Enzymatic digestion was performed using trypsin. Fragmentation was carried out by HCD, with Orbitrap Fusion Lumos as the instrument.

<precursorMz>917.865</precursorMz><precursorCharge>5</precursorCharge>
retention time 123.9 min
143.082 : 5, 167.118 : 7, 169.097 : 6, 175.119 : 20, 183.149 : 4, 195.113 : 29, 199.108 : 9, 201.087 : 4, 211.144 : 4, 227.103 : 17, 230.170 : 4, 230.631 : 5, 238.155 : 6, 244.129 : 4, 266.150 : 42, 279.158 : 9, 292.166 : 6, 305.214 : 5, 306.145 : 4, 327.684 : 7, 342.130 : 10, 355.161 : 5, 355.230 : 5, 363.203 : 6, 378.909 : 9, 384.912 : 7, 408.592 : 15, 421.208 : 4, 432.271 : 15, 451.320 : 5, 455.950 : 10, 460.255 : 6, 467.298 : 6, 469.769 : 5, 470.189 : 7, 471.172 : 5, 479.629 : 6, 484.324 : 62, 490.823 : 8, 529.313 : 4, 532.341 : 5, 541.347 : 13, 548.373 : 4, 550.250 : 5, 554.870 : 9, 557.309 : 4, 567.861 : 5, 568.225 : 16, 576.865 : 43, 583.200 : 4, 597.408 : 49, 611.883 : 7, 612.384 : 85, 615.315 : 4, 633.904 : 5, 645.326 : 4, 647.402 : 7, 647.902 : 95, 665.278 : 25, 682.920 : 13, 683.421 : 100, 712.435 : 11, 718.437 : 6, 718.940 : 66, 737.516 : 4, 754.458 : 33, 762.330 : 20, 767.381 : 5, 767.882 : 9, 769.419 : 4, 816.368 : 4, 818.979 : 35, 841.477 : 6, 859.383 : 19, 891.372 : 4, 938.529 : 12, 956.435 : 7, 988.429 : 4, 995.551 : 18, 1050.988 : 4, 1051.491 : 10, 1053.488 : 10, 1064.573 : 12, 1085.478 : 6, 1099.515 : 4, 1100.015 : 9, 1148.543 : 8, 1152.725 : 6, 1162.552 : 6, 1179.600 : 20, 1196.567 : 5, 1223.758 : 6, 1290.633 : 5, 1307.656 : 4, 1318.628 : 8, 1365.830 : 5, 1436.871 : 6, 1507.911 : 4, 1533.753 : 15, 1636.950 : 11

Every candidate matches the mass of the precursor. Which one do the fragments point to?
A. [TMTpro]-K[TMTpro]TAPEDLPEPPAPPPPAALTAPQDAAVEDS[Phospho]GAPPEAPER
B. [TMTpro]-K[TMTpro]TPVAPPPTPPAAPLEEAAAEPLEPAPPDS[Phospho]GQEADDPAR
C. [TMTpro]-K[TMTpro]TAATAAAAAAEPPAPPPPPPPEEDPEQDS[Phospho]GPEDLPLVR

C. Compare the matched b and y ions: 2 for A, 2 for B and 26 for C.

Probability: 0.99
Annotation: 143.082 (int AA), 167.118 (int PP-CO), 169.097 (int PA), 175.119 (y(1)), 183.149 (int LP-CO), 195.113 (int PP), 199.108 (int EP-CO), 201.087 (int AE), 211.144 (int LP), 227.103 (int EP), 244.129 (int TAA), 266.150 (int PPA), 292.166 (int PPP), 305.214 (intact tag), 342.130 (int EDP), 355.161 (int PEQ), 363.203 (int PPAP), 421.208 (int PPPE), 460.255 (int PPAPP), 467.298 (y(4)-NH3), 469.769 (y(8)²⁺), 470.189 (int DPEQ), 471.172 (int PEED), 484.324 (y(4)), 490.823 (b(4)²⁺), 532.341 (b(5)-H2O²⁺), 541.347 (b(5)²⁺), 550.250 (int PPPEE), 557.309 (int PPAPPP), 567.861 (b(6)-H2O²⁺), 568.225 (int PPEED), 576.865 (b(6)²⁺), 597.408 (y(5)), 612.384 (b(7)²⁺), 615.315 (int PPPPPE), 647.902 (b(8)²⁺), 665.278 (int PPPEED), 683.421 (b(9)²⁺), 712.435 (y(6)), 718.940 (b(10)²⁺), 737.516 (b(1)), 754.458 (b(11)²⁺), 767.381 (y(14)-H3PO4²⁺), 816.368 (y(14)²⁺), 818.979 (b(12)²⁺), 841.477 (y(7)), 938.529 (y(8)), 995.551 (y(9)), 1050.988 (y(19)-H3PO4²⁺), 1064.573 (y(10)-H3PO4), 1099.515 (y(20)-H3PO4²⁺), 1100.015 (y(20)-H3PO4²⁺ 13C), 1152.725 (b(6)), 1162.552 (y(10)), 1179.600 (y(11)-H3PO4), 1196.567 (y(22)-H3PO4²⁺), 1223.758 (b(7)), 1307.656 (y(12)-H3PO4), 1365.830 (b(9)), 1436.871 (b(10)), 1507.911 (b(11)), 1533.753 (y(14)-H3PO4), 1636.950 (b(12))